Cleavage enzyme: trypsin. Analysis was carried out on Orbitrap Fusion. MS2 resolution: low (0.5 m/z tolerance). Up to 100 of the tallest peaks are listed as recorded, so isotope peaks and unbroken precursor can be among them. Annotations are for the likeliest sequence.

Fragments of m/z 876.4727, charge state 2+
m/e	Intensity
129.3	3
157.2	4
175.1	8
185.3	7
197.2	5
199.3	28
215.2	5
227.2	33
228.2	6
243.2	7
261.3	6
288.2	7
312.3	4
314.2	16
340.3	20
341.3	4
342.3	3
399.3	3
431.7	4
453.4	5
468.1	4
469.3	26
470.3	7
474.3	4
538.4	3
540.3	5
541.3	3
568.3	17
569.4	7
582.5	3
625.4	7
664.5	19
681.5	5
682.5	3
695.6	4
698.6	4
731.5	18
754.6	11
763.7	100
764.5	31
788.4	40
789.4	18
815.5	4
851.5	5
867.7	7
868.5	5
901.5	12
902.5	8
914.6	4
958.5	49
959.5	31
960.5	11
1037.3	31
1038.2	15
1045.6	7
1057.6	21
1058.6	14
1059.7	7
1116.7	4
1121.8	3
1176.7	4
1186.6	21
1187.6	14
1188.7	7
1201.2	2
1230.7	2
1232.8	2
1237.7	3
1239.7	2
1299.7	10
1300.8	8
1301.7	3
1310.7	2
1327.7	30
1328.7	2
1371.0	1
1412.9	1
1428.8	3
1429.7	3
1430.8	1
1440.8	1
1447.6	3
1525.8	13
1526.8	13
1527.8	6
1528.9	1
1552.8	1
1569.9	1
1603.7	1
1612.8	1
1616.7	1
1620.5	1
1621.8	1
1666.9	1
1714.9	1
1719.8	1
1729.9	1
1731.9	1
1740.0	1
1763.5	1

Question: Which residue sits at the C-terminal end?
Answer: Arginine, R.

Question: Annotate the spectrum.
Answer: 175.1 y1 +R, 288.2 y2 +L, 474.3 y4 +GE, 731.5 y6 +PC[+57.0215], 788.4 y7 +G, 901.5 y8 +L, 958.5 y9 +G, 1057.6 y10 +V, 1186.6 y11 +E, 1299.7 y12 +I, 1428.8 y13 +E, 1525.8 y14 +P, 763.7 y14++, 227.2 b2 +II, 453.4 b4 +PE, 851.5 b8, 157.2 y1-H2O, 399.3 y3-H2O, 754.6 y14-H2O++, 199.3 a2, 538.4 a5, 867.7 parent-H2O++, 789.4 y7 isotope, 902.5 y8 isotope, 959.5 y9 isotope, 1058.6 y10 isotope, 1187.6 y11 isotope, 1300.8 y12 isotope, 1429.7 y13 isotope, 1526.8 y14 isotope

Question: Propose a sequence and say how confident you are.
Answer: IIPEIEVGLGPC[+57.0215]GELR - very strong, 99%

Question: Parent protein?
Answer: Beta-amylase 2, chloroplastic (BAM2, O65258), residues 256 to 271 (shared; other genes: 1).